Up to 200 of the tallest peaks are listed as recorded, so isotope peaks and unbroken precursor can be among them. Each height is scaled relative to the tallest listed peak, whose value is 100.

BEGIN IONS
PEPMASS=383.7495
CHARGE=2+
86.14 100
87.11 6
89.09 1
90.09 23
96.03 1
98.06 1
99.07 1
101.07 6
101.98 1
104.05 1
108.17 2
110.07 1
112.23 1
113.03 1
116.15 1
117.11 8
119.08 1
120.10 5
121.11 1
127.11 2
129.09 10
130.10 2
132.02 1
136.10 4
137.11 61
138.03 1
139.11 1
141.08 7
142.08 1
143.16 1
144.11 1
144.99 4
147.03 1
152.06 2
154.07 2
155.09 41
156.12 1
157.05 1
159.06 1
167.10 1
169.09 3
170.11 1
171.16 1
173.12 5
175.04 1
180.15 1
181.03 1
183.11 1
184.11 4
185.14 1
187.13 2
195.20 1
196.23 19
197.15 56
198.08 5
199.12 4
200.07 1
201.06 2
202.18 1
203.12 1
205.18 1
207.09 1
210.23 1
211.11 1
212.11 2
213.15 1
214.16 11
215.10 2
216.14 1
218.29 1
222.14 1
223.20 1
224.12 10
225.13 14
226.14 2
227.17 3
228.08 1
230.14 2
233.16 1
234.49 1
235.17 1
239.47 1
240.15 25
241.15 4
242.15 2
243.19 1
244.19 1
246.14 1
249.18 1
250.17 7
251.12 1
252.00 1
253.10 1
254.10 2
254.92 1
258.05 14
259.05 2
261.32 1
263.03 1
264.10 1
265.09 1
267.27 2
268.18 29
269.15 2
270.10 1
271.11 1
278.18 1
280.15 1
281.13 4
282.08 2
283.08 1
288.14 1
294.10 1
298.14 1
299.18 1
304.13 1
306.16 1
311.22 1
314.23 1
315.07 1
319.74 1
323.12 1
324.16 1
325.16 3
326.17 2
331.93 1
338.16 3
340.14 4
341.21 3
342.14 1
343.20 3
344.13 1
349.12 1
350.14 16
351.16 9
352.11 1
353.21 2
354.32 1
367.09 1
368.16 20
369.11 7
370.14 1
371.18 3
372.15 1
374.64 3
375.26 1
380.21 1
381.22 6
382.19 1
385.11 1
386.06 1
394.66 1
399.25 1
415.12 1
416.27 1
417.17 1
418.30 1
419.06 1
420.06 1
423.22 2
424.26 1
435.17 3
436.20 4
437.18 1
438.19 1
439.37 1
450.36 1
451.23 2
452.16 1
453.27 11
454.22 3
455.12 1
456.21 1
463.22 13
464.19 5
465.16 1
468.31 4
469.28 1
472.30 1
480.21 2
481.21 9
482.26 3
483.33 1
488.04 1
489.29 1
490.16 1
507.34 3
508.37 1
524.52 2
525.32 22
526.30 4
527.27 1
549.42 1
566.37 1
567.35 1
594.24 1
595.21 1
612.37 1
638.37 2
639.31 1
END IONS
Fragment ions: y1 = 155.09 | y2 = 268.18 | y3 = 381.22 | y4 = 468.31 | y5 = 525.32 | y6 = 638.37 | y1-H2O = 137.11 | y5-H2O = 507.34 | b2-H2O = 224.12 | b2-NH3 = 225.13 | b3-H2O = 281.13 | b4-H2O = 368.16 | b5-H2O = 481.21 | a1 = 101.07 | a2 = 214.16 | imm(L/I) = 86.14 | y3 iso1 = 382.19 | y4 iso1 = 469.28 | y5-H2O iso1 = 508.37 | y5 iso1 = 526.30 | y6 iso1 = 639.31
What it could be:
- QLGSILK(+8)	high
Formula: C28[13C]6H63N7[15N]2O10
Bonds covered: 6 of 6

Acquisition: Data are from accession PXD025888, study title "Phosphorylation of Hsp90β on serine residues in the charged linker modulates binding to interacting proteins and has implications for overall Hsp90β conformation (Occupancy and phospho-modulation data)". Organism(s): Homo sapiens. MS used: Orbitrap Fusion. The fragment scans are low resolution (about ±0.5 m/z).